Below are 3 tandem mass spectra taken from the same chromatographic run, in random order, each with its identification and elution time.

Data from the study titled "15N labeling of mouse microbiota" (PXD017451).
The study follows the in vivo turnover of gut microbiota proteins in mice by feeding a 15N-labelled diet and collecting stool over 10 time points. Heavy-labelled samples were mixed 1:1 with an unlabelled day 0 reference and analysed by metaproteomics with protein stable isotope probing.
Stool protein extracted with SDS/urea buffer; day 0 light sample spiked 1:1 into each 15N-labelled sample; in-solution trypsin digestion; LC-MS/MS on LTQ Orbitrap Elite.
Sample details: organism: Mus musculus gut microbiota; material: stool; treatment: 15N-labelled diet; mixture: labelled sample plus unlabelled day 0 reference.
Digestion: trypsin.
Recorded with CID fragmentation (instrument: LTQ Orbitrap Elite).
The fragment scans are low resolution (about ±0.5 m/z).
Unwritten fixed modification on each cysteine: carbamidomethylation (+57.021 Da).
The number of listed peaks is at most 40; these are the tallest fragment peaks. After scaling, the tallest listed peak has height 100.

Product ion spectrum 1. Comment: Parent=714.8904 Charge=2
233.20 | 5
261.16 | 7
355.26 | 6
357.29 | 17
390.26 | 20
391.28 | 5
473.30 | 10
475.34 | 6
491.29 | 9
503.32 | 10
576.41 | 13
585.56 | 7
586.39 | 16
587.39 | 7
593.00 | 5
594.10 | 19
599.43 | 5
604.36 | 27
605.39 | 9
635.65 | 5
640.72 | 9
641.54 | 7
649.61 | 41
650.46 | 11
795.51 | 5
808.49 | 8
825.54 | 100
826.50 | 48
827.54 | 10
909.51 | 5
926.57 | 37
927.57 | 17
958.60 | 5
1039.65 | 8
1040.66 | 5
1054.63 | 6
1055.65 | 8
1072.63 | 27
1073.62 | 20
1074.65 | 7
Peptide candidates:
* LFEITPEKNPQL, probability 0.99
Peak annotations: 357.29 y3 | 599.43 y5 | 825.54 y7 | 926.57 y8 | 1039.65 y9 | 261.16 b2 | 390.26 b3 | 503.32 b4 | 604.36 b5 | 958.60 b8 | 1072.63 b9 | 808.49 y7-NH3 | 909.51 y8-NH3 | 586.39 b5-H2O | 1054.63 b9-H2O | 1055.65 b9-NH3 | 233.20 a2 | 475.34 a4 | 576.41 a5 | 649.61 b11(2+) or y11-H2O(2+) | 391.28 b3 isotope | 605.39 b5 isotope | 826.50 y7 isotope | 927.57 y8 isotope | 1040.66 y9 isotope | 1073.62 b9 isotope
Retention time: 57.9 min

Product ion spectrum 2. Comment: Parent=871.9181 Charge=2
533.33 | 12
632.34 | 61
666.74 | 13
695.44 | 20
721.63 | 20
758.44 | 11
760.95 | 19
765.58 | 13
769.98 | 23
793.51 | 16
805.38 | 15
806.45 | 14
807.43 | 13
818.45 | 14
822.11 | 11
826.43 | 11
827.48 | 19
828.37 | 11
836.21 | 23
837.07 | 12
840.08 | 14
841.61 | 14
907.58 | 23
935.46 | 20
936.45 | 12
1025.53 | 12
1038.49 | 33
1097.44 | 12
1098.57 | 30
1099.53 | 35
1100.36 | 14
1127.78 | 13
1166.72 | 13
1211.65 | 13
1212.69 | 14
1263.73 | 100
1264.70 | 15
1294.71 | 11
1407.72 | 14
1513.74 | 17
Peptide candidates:
* GFMGSPQMNFLDATVK, probability 0.99
Peak annotations: 533.33 y5 | 793.51 y7 | 907.58 y8 | 1038.49 y9 | 1166.72 y10 | 1263.73 y11 | 632.34 y11(2+) | 1407.72 y13 | 769.98 y14(2+) | 1097.44 b10 | 818.45 b8-H2O | 1264.70 y11 isotope
Retention time: 74.3 min

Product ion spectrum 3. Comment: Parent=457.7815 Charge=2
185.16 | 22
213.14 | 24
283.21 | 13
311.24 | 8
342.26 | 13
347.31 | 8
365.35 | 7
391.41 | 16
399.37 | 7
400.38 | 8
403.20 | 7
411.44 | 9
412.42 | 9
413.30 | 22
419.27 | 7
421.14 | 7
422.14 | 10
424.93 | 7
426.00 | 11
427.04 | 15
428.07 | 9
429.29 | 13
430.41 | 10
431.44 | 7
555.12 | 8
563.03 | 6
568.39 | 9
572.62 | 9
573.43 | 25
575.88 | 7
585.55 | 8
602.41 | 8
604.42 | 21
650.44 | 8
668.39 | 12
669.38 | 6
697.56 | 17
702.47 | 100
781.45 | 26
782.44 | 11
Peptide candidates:
* LVEIIEKA, probability 0.98
Peak annotations: 347.31 y3 | 573.43 y5 | 702.47 y6 | 213.14 b2 | 342.26 b3 | 568.39 b5 | 697.56 b6 | 413.30 b7(2+) | 185.16 a2
Retention time: 39.1 min